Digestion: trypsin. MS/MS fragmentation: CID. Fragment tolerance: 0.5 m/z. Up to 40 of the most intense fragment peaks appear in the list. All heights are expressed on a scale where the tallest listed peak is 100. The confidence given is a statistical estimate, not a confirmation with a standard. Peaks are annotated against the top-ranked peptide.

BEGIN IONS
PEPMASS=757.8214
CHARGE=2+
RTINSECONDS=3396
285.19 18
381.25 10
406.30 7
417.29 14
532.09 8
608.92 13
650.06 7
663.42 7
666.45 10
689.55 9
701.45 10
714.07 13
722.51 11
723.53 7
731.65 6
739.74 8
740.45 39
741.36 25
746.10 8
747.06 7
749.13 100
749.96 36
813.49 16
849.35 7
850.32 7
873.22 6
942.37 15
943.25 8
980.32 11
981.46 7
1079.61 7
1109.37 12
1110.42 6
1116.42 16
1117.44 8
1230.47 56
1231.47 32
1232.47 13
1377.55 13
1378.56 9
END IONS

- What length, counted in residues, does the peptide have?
  Peptide length = 12 residues.

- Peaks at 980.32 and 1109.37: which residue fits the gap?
  The spacing comes out at 129.05. That corresponds to glutamate (E), residue mass 129.04.

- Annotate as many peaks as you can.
  b2+ (285.19), b3-H2O+ (381.25), y4+ (406.30), y6+ (666.45), y11++ (689.55), parent-H2O++ (749.13), y7+ (813.49), b6+ (849.35), y8+ (942.37), y8+ 13C (943.25), b7+ (980.32), b7+ 13C (981.46), b8+ (1109.37), b8+ 13C (1110.42), y9+ (1116.42), y9+ 13C (1117.44), y10+ (1230.47), y10+ 13C (1231.47), y11+ (1377.55), y11+ 13C (1378.56)

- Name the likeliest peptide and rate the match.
  HFNC(pam)EFMETSAK [probable]

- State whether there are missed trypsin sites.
  It has none.

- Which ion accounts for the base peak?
  It is parent-H2O++ at m/z 749.13: the whole peptide after loss of water.